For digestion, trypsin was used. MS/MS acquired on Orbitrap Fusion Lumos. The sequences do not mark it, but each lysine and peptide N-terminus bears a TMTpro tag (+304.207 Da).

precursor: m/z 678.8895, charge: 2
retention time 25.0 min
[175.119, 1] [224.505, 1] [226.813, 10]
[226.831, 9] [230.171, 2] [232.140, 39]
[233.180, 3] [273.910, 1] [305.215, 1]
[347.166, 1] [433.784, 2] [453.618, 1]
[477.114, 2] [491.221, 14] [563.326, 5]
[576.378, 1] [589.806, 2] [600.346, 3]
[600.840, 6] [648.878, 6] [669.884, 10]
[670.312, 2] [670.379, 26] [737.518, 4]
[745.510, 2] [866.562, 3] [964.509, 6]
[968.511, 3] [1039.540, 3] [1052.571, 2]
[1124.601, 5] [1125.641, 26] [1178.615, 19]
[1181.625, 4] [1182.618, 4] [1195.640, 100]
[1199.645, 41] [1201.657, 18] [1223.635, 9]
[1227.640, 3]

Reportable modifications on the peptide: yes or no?
Modifications to report: none.

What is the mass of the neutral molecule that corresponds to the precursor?
Evaluating 2 × (m/z − 1.00728) gives 1355.764 Da.

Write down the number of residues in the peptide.
It contains 7 residues.

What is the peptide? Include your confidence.
KEGSDGR (prob. 95%)

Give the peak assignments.
175.119 (y1), 232.140 (y2), 305.215 (intact tag), 347.166 (y3), 491.221 (y5), 563.326 (b5++), 669.884 (prec-H2O++), 670.379 (prec-NH3++), 737.518 (b1), 866.562 (b2), 1125.641 (b5)

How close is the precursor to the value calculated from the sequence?
We calculate m/z 678.8900, so the error is -0.7 ppm.